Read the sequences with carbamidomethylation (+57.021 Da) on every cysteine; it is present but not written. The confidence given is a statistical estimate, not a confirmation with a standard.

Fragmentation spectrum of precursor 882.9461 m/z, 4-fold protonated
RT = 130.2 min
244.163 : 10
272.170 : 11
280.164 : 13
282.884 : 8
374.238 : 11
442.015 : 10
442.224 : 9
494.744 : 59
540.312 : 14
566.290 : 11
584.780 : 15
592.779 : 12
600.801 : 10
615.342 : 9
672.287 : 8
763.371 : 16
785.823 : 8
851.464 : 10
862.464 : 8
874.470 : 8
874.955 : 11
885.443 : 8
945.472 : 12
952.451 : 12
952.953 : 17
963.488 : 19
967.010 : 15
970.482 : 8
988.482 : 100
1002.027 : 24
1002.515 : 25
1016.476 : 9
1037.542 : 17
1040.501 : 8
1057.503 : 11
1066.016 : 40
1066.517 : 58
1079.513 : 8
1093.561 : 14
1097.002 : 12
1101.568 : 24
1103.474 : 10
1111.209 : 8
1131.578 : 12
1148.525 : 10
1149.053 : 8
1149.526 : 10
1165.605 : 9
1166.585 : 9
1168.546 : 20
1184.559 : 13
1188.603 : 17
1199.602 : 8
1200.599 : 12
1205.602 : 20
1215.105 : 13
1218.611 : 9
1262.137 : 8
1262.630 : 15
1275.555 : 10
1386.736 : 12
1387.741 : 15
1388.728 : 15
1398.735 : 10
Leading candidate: LPLHGETQSPASLQCFHVQPLSLPQCTQGLGK (prob. 0.90)
Modified residues: only the fixed ones
Molecular formula: C154H246N44O47S2
Theoretical neutral mass: 3527.7653 Da
Intensity explained: 53%
Protein: Coiled-coil domain-containing protein 22 (CCDC22, A0A671VUI1)
Residues: 149-180
Species: Sparus aurata
Measured neutral mass: 3527.755 Da
Labelled peaks: 374.238 -> y4, 763.371 -> y7 +CTQ, 988.482 -> y9 +PQ, 494.744 -> y9(2+), 1101.568 -> y10 +L, 1188.603 -> y11 +S, 1398.735 -> y13 +PL, 1199.602 -> y21(2+), 963.488 -> b9, 1131.578 -> b11 +PA, 566.290 -> b11(2+), 1218.611 -> b12 +S, 952.451 -> b17(2+), 1066.016 -> b19(2+) +VQ, 970.482 -> y9-H2O, 945.472 -> b9-H2O, 1200.599 -> b12-H2O, 600.801 -> b12-H2O(2+), 1057.503 -> b19-NH3(2+), 1205.602 -> b22-H2O(2+), 1262.137 -> b23-H2O(2+), 1262.630 -> b23-NH3(2+), 952.953 -> b17(2+) isotope, 1066.517 -> b19(2+) isotope

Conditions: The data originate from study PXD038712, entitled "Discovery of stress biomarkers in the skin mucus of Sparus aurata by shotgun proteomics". The material is from Sparus aurata. The sample: material: skin mucus; treatment: hypoxia. For digestion, trypsin was used. Note that the instrument was Q Exactive.